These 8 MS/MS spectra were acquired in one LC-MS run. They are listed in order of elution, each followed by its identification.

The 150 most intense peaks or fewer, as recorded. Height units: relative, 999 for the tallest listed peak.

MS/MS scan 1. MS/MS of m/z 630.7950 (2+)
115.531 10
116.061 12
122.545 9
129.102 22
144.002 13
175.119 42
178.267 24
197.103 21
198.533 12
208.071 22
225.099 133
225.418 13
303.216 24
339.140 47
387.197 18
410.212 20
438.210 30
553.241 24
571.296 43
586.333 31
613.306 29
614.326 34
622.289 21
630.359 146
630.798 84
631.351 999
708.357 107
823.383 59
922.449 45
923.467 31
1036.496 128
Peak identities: 175.119 is y(1), 571.296 is y(5), 708.357 is y(6), 823.383 is y(7), 922.449 is y(8), 1036.496 is y(9), 225.099 is b(2), 339.140 is b(3), 438.210 is b(4), 553.241 is b(5), 197.103 is a(2), 622.289 is prec-NH3(2+), 630.798 is prec(2+)
Candidate: SHNVDHTHSAR, probability 99%
PTMs: none
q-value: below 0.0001
Order not fixed by the main ion series: S1-H2, T7-A10

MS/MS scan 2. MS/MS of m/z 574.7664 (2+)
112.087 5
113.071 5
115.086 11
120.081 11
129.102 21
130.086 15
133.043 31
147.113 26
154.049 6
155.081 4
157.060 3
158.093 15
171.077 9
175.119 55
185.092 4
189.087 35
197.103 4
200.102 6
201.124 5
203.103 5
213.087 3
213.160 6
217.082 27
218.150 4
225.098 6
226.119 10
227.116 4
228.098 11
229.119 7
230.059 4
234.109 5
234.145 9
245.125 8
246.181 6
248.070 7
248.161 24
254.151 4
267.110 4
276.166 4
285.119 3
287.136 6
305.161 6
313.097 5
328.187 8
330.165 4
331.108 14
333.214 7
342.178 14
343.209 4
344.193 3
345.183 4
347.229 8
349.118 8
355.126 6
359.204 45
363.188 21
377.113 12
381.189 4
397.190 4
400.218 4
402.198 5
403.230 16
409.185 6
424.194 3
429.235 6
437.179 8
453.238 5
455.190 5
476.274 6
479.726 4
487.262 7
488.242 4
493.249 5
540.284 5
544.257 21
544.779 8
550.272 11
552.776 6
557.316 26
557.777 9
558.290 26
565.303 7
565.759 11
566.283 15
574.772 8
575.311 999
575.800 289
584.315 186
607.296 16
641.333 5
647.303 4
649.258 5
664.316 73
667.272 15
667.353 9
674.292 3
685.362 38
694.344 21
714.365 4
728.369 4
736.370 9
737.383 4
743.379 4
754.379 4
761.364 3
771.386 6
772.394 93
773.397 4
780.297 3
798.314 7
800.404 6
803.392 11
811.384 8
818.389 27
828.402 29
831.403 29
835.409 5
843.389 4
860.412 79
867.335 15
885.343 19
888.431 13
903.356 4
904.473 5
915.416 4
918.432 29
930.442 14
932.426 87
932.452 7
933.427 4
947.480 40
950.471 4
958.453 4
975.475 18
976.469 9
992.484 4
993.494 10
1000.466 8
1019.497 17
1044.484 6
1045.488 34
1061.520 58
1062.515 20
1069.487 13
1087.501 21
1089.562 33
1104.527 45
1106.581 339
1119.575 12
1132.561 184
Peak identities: 147.113 is y(1), 246.181 is y(2), 333.214 is y(3), 565.303 is y(5), 694.344 is y(6), 831.403 is y(7), 918.432 is y(8), 455.190 is b(4), 903.356 is b(8), 129.102 is y(1)-H2O, 130.086 is y(1)-NH3, 213.087 is b(2)-H2O, 437.179 is b(4)-H2O, 667.272 is b(6)-H2O, 798.314 is b(7)-H2O, 885.343 is b(8)-H2O, 203.103 is a(2), 565.759 is prec-H2O(2+)
Candidate: ETSHETMSVK, probability 90%
PTMs: none
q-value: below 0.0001
Order not fixed by the main ion series: E1-T2, T6-M7

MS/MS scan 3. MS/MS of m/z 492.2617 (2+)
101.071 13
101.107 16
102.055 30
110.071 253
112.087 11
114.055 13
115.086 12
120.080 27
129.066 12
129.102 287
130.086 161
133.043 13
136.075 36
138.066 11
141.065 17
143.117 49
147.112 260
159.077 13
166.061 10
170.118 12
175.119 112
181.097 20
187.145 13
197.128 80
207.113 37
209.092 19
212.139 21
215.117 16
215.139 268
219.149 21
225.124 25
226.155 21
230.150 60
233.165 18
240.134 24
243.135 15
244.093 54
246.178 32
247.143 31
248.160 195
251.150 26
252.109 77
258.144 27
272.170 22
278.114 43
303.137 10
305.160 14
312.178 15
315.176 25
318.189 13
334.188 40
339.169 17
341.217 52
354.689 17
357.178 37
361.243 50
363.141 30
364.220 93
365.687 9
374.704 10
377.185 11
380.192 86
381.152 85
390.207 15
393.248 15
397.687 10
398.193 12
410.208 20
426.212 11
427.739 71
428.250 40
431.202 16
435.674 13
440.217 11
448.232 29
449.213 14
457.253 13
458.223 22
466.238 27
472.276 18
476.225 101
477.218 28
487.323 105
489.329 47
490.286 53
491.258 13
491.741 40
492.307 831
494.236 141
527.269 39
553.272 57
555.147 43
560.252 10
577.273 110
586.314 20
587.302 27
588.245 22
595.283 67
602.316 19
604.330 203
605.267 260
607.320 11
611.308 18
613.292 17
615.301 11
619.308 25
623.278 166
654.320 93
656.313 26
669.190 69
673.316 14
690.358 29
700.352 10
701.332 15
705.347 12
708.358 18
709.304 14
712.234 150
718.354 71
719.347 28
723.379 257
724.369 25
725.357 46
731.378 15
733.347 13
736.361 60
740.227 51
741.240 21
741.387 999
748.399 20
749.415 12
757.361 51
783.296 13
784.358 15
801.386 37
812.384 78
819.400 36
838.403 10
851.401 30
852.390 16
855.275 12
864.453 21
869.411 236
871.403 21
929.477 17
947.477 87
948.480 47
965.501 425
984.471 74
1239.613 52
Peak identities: 147.112 is y(1), 248.160 is y(2), 361.243 is y(3), 490.286 is y(4), 604.330 is y(5), 741.387 is y(6), 427.739 is y(7)(2+), 243.135 is b(2), 380.192 is b(3), 494.236 is b(4), 623.278 is b(5), 736.361 is b(6), 129.102 is y(1)-H2O, 130.086 is y(1)-NH3, 230.150 is y(2)-H2O, 472.276 is y(4)-H2O, 586.314 is y(5)-H2O, 587.302 is y(5)-NH3, 723.379 is y(6)-H2O, 225.124 is b(2)-H2O, 476.225 is b(4)-H2O, 605.267 is b(5)-H2O, 303.137 is b(5)-H2O(2+), 718.354 is b(6)-H2O, 819.400 is b(7)-H2O, 102.055 is a(1), 215.139 is a(2), 466.238 is a(4), 595.283 is a(5), 244.093 is internal NE, 251.150 is internal LH, 252.109 is internal HN, 357.178 is internal NEL, 363.141 is internal HNE-H2O, 381.152 is internal HNE, 458.223 is internal NELT, 101.107 is imm(K), 110.071 is imm(H)
Candidate: ELHNELTK, probability 99%
PTMs: none
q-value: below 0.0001
Order not fixed by the main ion series: none

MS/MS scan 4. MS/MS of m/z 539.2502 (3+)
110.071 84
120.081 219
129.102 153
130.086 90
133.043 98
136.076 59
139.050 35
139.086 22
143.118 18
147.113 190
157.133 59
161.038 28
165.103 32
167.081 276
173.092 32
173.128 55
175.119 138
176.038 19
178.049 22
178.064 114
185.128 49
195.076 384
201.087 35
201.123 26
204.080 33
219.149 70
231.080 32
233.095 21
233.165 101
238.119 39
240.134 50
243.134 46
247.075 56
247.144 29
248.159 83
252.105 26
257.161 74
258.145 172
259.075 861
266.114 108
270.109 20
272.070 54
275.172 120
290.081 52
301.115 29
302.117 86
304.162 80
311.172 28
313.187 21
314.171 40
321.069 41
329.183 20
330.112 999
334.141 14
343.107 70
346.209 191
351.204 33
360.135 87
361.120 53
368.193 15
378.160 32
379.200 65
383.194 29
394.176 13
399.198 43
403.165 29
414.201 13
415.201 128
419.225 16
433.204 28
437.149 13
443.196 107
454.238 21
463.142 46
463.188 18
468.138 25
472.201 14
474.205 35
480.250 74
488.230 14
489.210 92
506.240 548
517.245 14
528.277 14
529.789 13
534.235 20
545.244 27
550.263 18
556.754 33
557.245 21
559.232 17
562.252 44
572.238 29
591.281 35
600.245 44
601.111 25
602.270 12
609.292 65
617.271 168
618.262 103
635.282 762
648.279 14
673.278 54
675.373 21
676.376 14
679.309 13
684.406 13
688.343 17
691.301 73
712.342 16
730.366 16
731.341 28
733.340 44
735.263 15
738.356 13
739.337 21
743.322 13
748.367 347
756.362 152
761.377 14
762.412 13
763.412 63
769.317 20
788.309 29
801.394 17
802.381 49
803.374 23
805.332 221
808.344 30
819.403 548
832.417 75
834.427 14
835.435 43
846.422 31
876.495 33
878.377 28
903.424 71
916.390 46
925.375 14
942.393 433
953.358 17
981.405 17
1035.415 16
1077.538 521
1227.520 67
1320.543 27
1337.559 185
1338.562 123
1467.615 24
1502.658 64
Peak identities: 175.119 is y(1), 304.162 is y(2), 433.204 is y(3), 562.252 is y(4), 805.332 is y(6), 403.165 is y(6)(2+), 942.393 is y(7), 556.754 is y(9)(2+), 1227.520 is y(10), 1502.658 is y(12), 673.278 is y(5)-H2O, 788.309 is y(6)-NH3, 925.375 is y(7)-NH3, 463.188 is y(7)-NH3(2+), 1337.559 is y(11)-H2O, 743.322 is y(12)-NH3(2+), 648.279 is b(11)-NH3(2+), 233.165 is a(2), 110.071 is imm(H), 120.081 is imm(F), 1338.562 is y(11)-H2O M+1
Candidate: IFQDGIHNEEEER, probability 99%
PTMs: none
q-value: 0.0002
Order not fixed by the main ion series: F2-Q3, G5-I6, N8-E9
Likely co-fragmented peptide: C(cam)C(cam)FETMTK/2 at m/z 538.71, with 147.113 is y(1), 248.159 is y(2), 321.069 is b(2), 379.200 is y(3), 468.138 is b(3), 480.250 is y(4), 609.292 is y(5), 756.362 is y(6), 916.390 is y(7)

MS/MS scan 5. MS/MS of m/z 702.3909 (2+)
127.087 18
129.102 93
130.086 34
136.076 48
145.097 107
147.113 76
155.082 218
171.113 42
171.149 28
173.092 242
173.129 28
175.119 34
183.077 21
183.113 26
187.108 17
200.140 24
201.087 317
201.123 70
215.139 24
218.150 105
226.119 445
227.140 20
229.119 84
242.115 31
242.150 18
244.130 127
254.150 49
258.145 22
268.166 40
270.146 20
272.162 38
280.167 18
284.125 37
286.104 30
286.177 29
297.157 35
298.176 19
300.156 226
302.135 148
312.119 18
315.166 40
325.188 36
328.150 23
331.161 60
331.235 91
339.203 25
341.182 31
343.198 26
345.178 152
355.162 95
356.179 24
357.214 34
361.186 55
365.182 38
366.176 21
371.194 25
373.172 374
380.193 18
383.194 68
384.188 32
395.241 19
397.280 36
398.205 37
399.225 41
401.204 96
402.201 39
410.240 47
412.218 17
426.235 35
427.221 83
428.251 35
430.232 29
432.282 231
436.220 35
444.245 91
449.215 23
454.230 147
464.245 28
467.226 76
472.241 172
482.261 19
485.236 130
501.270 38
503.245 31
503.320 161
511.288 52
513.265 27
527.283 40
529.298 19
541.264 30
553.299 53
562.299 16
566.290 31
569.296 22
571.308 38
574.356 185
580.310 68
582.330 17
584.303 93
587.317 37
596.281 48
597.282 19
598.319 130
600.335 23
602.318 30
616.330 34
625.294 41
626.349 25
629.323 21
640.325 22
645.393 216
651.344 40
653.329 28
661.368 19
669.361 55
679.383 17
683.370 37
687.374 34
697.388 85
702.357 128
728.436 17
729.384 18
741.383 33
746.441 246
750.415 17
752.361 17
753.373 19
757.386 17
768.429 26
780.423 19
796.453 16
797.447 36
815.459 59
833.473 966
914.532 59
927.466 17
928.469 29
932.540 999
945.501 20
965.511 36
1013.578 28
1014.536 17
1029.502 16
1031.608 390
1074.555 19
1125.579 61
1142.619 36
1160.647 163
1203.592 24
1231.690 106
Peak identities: 147.113 is y(1), 218.150 is y(2), 331.235 is y(3), 432.282 is y(4), 503.320 is y(5), 574.356 is y(6), 645.393 is y(7), 746.441 is y(8), 833.473 is y(9), 932.540 is y(10), 1031.608 is y(11), 1160.647 is y(12), 1231.690 is y(13), 173.092 is b(2), 244.130 is b(3), 373.172 is b(4), 472.241 is b(5), 571.308 is b(6), 129.102 is y(1)-H2O, 130.086 is y(1)-NH3, 200.140 is y(2)-H2O, 201.123 is y(2)-NH3, 728.436 is y(8)-H2O, 815.459 is y(9)-H2O, 914.532 is y(10)-H2O, 155.082 is b(2)-H2O, 226.119 is b(3)-H2O, 355.162 is b(4)-H2O, 454.230 is b(5)-H2O, 553.299 is b(6)-H2O, 640.325 is b(7)-H2O, 741.383 is b(8)-H2O, 145.097 is a(2), 345.178 is a(4), 444.245 is a(5), 183.077 is internal AE-H2O, 187.108 is internal VS, 201.087 is internal AE, 215.139 is internal TL, 229.119 is internal EV, 268.166 is internal VVS-H2O, 284.125 is internal TAE-H2O, 286.177 is internal VVS, 300.156 is internal AEV, 302.135 is internal TAE, 315.166 is internal TAAA, 331.161 is internal STAA, 357.214 is internal AATL, 399.225 is internal AEVV, 401.204 is internal TAEV
Candidate: ATAEVVSTAAATLAK, probability 99%
PTMs: none
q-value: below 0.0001
Order not fixed by the main ion series: A1-T2

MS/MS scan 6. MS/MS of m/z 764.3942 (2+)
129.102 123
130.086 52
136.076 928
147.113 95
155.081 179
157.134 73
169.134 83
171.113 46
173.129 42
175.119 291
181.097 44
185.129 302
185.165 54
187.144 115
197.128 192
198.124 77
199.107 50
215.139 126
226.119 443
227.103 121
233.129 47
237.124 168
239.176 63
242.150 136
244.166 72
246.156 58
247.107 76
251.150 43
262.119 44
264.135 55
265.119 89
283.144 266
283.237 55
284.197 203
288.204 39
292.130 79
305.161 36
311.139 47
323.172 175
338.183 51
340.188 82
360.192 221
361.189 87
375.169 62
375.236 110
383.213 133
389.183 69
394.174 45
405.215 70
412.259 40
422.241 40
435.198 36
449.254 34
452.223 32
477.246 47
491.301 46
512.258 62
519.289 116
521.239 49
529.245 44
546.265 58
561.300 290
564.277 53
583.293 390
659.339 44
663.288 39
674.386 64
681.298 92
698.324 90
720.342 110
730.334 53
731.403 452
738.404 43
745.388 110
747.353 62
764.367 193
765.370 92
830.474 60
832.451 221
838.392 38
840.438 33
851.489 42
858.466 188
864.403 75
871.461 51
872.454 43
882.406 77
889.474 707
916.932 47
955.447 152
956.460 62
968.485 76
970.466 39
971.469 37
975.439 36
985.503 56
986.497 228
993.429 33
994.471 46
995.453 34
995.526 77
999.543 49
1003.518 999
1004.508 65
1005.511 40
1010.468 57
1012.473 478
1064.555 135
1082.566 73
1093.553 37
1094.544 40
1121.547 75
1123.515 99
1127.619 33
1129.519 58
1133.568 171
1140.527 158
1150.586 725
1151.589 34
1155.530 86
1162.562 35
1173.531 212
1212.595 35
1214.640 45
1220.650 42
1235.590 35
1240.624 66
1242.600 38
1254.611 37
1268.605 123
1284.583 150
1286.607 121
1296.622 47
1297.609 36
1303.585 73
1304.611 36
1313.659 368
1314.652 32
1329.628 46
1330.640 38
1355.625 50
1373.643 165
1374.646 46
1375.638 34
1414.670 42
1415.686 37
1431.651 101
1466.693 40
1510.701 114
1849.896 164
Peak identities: 175.119 is y(1), 288.204 is y(2), 375.236 is y(3), 561.300 is y(5), 674.386 is y(6), 731.403 is y(7), 832.451 is y(8), 889.474 is y(9), 1003.518 is y(10), 1150.586 is y(11), 1313.659 is y(12), 215.139 is b(2), 871.461 is y(9)-H2O, 985.503 is y(10)-H2O, 986.497 is y(10)-NH3, 1133.568 is y(11)-NH3, 1296.622 is y(12)-NH3, 197.128 is b(2)-H2O, 360.192 is b(3)-H2O, 187.144 is a(2), 171.113 is internal GL, 237.124 is internal TY-CO, 247.107 is internal TY-H2O, 262.119 is internal FN, 265.119 is internal TY, 283.144 is internal YF-CO, 311.139 is internal YF, 136.076 is imm(Y), 1151.589 is y(11) M+1, 1314.652 is y(12) M+1
Candidate: LTYFNGTGLGESIR, probability 99%
PTMs: none
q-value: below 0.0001
Order not fixed by the main ion series: L1-T2, G10-E11

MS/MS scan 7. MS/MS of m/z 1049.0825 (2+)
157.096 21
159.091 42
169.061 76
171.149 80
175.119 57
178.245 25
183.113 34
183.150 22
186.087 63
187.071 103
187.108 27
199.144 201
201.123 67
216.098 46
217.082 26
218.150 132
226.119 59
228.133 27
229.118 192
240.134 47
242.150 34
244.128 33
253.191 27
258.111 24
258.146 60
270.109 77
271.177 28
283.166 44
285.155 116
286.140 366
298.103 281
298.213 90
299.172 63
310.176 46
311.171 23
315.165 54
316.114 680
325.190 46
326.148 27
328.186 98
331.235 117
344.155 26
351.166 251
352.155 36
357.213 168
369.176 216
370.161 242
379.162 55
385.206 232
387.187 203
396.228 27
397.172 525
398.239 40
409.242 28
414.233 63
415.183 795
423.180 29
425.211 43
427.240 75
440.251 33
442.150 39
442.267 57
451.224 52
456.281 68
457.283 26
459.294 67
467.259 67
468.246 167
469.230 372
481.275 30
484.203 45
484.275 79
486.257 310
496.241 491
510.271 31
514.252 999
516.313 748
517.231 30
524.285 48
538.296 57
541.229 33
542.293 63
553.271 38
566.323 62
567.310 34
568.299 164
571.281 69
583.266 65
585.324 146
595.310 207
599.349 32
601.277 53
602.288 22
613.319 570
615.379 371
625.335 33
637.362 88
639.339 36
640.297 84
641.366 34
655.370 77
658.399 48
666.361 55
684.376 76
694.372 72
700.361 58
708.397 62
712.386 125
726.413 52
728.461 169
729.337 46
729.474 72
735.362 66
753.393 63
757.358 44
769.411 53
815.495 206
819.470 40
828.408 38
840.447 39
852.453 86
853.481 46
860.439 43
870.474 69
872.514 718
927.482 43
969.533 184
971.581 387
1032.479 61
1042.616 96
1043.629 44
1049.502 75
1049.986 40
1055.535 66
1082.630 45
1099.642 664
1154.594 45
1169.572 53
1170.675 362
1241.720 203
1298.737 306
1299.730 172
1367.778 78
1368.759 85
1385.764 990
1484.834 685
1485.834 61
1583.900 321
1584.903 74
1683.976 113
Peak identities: 218.150 is y(2), 331.235 is y(3), 459.294 is y(4), 516.313 is y(5), 615.379 is y(6), 728.461 is y(7), 815.495 is y(8), 872.514 is y(9), 971.581 is y(10), 1042.616 is y(11), 1099.642 is y(12), 1170.675 is y(13), 1241.720 is y(14), 1298.737 is y(15), 1385.764 is y(16), 1484.834 is y(17), 1583.900 is y(18), 187.071 is b(2), 316.114 is b(3), 415.183 is b(4), 514.252 is b(5), 613.319 is b(6), 712.386 is b(7), 927.482 is b(10), 1055.535 is b(12), 201.123 is y(2)-NH3, 442.267 is y(4)-NH3, 1082.630 is y(12)-NH3, 641.366 is y(15)-NH3(2+), 1367.778 is y(16)-H2O, 1368.759 is y(16)-NH3, 684.376 is y(16)-H2O(2+), 169.061 is b(2)-H2O, 298.103 is b(3)-H2O, 397.172 is b(4)-H2O, 496.241 is b(5)-H2O, 595.310 is b(6)-H2O, 694.372 is b(7)-H2O, 387.187 is a(4), 486.257 is a(5), 585.324 is a(6), 157.096 is internal VG, 171.149 is internal VV-CO, 186.087 is internal GQ, 187.108 is internal VS, 199.144 is internal VV, 216.098 is internal SGA, 226.119 is internal VSG-H2O, 228.133 is internal GAV, 229.118 is internal EV, 240.134 is internal GSL-H2O, 242.150 is internal QI, 244.128 is internal VSG, 258.146 is internal GSL, 285.155 is internal VGQ, 286.140 is internal GEV, 298.213 is internal VVV, 299.172 is internal GQI, 310.176 is internal EVV-H2O, 315.165 is internal VSGA, 328.186 is internal EVV, 357.213 is internal VGSL, 385.206 is internal GEVV, 398.239 is internal LVGQ, 1299.730 is y(15) M+1, 1485.834 is y(17) M+1, 1584.903 is y(18) M+1
Candidate: EGEVVVVSGAAGAVGSLVGQIAK, probability 99%
PTMs: none
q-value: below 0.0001
Order not fixed by the main ion series: E1-G2, A22-K23

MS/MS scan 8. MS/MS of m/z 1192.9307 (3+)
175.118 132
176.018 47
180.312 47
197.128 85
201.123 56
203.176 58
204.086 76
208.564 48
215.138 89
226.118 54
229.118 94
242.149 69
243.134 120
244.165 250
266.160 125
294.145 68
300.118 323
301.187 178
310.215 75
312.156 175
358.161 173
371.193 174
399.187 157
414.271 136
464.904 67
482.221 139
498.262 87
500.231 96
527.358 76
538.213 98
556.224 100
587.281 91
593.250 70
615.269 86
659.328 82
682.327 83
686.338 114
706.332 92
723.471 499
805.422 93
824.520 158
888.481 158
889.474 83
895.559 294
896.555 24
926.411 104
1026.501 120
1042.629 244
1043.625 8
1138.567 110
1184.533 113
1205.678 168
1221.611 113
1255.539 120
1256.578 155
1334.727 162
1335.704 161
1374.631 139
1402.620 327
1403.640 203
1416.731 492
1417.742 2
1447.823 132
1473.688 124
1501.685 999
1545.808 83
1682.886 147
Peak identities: 244.165 is y(2), 301.187 is y(3), 414.271 is y(4), 527.358 is y(5), 723.471 is y(7), 824.520 is y(8), 895.559 is y(9), 1042.629 is y(10), 1205.678 is y(11), 1334.727 is y(12), 1447.823 is y(13), 1184.533 is b(11), 1255.539 is b(12), 1402.620 is b(13), 1501.685 is b(14), 1374.631 is a(13), 1473.688 is a(14), 197.128 is internal VP, 201.123 is internal VT, 215.138 is internal EL-CO, 243.134 is internal EL, 300.118 is internal PSD, 399.187 is internal VPSD, 500.231 is internal PSDVT, 896.555 is y(9) M+1, 1043.625 is y(10) M+1
Candidate: AMTGEANIVHC(cam)AFVPSDVTELEYFATPVLLGPK, probability 90%
PTMs: carbamidomethylation on C11
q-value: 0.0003
Order not fixed by the main ion series: A1-C11, P15-E20, P27-V28, P32-K33

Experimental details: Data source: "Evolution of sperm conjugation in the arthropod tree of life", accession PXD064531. Sample conditions: organism: Cuerna striata; material: spermatostyles (pooled from several males); extract: SDS-PAGE gel slice, in-gel tryptic digest; fraction: gel slice 4. Digestion of the proteins employed trypsin. Spectra from Orbitrap Fusion Lumos.